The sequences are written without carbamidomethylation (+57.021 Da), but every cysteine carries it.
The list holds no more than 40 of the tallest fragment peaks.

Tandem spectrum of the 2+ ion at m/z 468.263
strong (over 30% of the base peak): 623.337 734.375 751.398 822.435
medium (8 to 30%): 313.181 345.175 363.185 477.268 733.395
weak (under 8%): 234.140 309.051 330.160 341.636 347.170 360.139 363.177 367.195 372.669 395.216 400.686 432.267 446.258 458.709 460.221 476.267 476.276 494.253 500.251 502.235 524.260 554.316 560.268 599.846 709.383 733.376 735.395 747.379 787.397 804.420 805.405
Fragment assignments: {"y3 +ESK": 363.19, "y4 +L": 476.28, "y5 +F": 623.34, "y6 +Q": 751.40, "y7 +A": 822.44, "b3 +LAQ": 313.18, "y3-H2O": 345.18, "y6-H2O": 733.40, "y6-NH3": 734.38, "y6-H2O^2": 367.20, "y7-H2O": 804.42, "y7-NH3": 805.41, "int. AQF": 347.17}
Call: LAQFLESK (prob. 0.99)
Modified residues: none
Elemental formula: C43H70N10O13
Share of listed intensity explained: 74%
Bonds covered: 5 of 7
Protein match: Large ribosomal subunit protein uL10 (rpl10, A0ABY6HZQ0)
Residues: 98-105
Neutral mass: 934.511 Da
Order taken from the database: E6-K8

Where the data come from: The analysed material came from Candidatus Lokiarchaeum ossiferum. The sample: material: formaldehyde-crosslinked cell lysate; treatment: anti-Lokiactin antibody pull-down; extract: immunoprecipitation, on-bead digest. Enzyme: trypsin. The measurements were made on timsTOF HT.